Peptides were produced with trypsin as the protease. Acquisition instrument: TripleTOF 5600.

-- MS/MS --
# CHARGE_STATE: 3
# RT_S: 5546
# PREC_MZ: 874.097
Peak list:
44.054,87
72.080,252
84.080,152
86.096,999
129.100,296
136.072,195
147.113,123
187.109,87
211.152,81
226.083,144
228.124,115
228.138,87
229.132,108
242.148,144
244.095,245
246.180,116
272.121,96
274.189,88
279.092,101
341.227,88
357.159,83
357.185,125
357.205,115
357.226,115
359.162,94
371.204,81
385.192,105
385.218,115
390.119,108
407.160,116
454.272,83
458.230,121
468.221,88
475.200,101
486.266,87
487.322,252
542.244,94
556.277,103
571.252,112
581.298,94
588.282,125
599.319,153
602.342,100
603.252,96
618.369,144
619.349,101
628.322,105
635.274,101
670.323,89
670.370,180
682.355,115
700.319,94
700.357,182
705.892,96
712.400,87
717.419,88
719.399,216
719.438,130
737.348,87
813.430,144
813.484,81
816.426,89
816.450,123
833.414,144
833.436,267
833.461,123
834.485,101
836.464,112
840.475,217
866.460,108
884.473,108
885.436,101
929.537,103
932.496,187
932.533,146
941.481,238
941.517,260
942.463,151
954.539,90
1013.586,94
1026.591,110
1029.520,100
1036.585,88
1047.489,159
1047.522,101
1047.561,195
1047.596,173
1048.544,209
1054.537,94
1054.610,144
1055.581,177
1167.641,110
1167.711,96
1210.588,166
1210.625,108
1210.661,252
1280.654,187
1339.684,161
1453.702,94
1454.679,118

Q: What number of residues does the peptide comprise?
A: The peptide has 24 residues.

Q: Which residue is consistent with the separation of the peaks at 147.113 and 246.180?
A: The spacing of 99.067 matches valine (V), whose residue mass is 99.068.

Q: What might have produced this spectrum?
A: DVKLDELAGLLNEYDVNTMGALVK
Conf.: 99%

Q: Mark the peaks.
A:
72.080: V immonium
84.080: K-NH3 immonium
86.096: L/I immonium
129.100: y(1)-H2O
147.113: y(1)
187.109: a(2)
242.148: int. LAG
246.180: y(2)
407.160: int. NEY
487.322: y(5)
618.369: y(6)
670.323: y(12)^2
682.355: b(6)-H2O
700.357: b(6)
705.892: b(13)^2
719.399: y(7)
813.430: b(7)
816.426: y(8)-NH3
833.461: y(8)
866.460: b(8)-H2O
884.473: b(8)
885.436: b(16)-H2O^2
932.533: y(9)
941.481: b(9)
942.463: b(17)-H2O^2
1026.591: a(10)
1029.520: y(10)-H2O
1036.585: b(10)-H2O
1047.561: y(10)
1054.610: b(10)
1167.641: b(11)
1210.625: y(11)
1339.684: y(12)
1453.702: y(13)

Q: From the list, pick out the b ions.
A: b6, b7, b8, b9, b10, b11 and b13.

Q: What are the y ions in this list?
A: y1, y2, y5, y6, y7, y8, y9, y10, y11, y12 and y13.